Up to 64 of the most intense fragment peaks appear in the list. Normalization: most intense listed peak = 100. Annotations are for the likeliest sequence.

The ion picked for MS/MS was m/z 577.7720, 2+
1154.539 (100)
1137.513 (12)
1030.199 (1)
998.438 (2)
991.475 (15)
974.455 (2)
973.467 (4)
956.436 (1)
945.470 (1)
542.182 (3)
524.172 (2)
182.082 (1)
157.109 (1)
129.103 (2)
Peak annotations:
ion	m/z
y1 +Y	182.082
y8	998.438
b8	973.467
b8-17	956.436
a8	945.470
precursor	1154.539
Possible sequences: {"RQAMRNSEY": "90%"}
Elemental formula: C46H75N17O16S; Share of listed intensity explained: 75%; Backbone bonds with an ion: 2 of 8; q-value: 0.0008; Protein match: Xaa-Pro aminopeptidase 1 (XPNPEP1, Q9NQW7); Location: 14-22; Taxon: Homo sapiens; Observed mass: 1153.529 Da; Residues whose order the peaks leave open: Q2-E8

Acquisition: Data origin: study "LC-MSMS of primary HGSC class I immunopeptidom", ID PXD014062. This one is from Homo sapiens. The sample: material: ovarian tumor tissue; clinical group: high-grade serous ovarian carcinoma; extract: MHC class I immunoprecipitated peptides (W6/32). Measurement was carried out with no protease digestion. For these measurements the instrument was Q Exactive HF.